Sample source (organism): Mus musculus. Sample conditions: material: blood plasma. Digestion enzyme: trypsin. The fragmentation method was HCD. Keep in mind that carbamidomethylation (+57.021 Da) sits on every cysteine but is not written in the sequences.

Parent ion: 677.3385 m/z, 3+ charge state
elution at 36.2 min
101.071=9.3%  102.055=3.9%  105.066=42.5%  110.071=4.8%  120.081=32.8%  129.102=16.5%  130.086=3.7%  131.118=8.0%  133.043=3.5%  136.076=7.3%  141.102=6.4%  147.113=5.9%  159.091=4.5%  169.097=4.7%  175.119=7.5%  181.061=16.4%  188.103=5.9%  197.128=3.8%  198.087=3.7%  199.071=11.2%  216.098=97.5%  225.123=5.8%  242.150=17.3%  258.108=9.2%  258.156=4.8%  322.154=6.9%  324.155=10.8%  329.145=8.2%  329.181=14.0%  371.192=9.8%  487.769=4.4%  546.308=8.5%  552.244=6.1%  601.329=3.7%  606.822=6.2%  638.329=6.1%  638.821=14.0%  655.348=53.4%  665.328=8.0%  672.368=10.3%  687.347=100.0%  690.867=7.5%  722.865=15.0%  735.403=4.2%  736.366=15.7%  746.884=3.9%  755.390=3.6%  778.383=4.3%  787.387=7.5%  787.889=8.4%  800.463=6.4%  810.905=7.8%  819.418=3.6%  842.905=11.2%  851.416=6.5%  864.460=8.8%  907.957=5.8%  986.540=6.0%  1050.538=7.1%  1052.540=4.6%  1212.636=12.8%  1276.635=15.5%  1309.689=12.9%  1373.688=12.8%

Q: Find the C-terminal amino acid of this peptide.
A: Arginine, symbol R.

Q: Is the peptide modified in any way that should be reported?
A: Yes; oxidation on M16.

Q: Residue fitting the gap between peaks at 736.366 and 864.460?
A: Difference 128.094, in line with lysine (K) (residue mass 128.095).

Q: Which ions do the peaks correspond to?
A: 101.071 = immonium Q, 102.055 = immonium E, 141.102 = int. AP-CO, 159.091 = immonium W, 169.097 = int. AP, 175.119 = y1, 188.103 = a2, 198.087 = b2-H2O, 199.071 = b2-NH3, 216.098 = b2, 242.150 = int. QL, 258.108 = int. QE, 258.156 = y2-CH4SO, 322.154 = y2, 324.155 = int. PPE, 329.145 = int. QEA, 329.181 = b3, 371.192 = int. LQE, 552.244 = y4, 601.329 = y5-CH4SO, 606.822 = y10-CH4SO^2, 638.329 = int. PPEWK, 638.821 = y10^2, 655.348 = y11-CH4SO^2, 665.328 = y5, 672.368 = y6-CH4SO, 687.347 = y11^2, 690.867 = y12-CH4SO^2, 722.865 = y12^2, 736.366 = y6, 755.390 = y13-CH4SO^2, 778.383 = y13-H2O^2, 787.387 = y13^2, 787.889 = y13^2 M+1, 800.463 = y7-CH4SO, 842.905 = y14-NH3^2, 864.460 = y7, 907.957 = y15^2, 986.540 = y8-CH4SO, 1050.538 = y8, 1212.636 = y10-CH4SO, 1276.635 = y10, 1309.689 = y11-CH4SO, 1373.688 = y11

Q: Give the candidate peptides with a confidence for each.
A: SQLQEAPPEWKALTEM(+15.99)R
Posterior probability: 0.99

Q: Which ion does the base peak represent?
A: The peak at m/z 687.347 is y11^2: the last 11 residues (PPEWKALTEMR), charge 2+.

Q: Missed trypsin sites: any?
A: The chain stayed uncut after K11, which makes 1.